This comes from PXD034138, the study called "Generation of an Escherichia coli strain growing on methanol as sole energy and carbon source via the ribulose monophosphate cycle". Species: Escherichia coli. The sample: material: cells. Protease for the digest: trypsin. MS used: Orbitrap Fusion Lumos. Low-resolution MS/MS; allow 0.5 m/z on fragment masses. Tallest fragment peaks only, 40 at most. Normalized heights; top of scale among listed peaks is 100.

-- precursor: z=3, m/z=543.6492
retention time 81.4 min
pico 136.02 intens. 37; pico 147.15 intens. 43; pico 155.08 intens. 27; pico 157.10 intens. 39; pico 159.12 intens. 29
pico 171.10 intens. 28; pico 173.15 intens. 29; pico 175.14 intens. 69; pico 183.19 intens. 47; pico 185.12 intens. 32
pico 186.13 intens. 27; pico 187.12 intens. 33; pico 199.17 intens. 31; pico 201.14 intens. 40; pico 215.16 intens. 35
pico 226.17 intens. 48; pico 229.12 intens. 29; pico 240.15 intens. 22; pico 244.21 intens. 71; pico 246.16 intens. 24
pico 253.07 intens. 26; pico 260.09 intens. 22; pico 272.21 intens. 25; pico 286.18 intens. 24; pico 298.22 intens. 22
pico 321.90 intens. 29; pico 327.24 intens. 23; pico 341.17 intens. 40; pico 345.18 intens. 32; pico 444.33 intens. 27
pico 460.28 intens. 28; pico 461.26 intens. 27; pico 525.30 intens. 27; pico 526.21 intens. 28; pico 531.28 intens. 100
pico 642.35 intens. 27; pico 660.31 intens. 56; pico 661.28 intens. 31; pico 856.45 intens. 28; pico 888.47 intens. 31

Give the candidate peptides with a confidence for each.
* KKTVNVADIESVVAR | 0.99

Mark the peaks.
157.10 is y1-H2O+, 173.15 is y3++, 175.14 is y1+, 240.15 is b2-NH3+, 246.16 is y2+, 286.18 is b5++ or b8+++, 341.17 is b3-NH3+, 345.18 is y3+, 444.33 is y4+, 531.28 is y5+, 642.35 is y6-H2O+ or a6+, 660.31 is y6+, 661.28 is y6+ isotope, 856.45 is b8+, 888.47 is y8+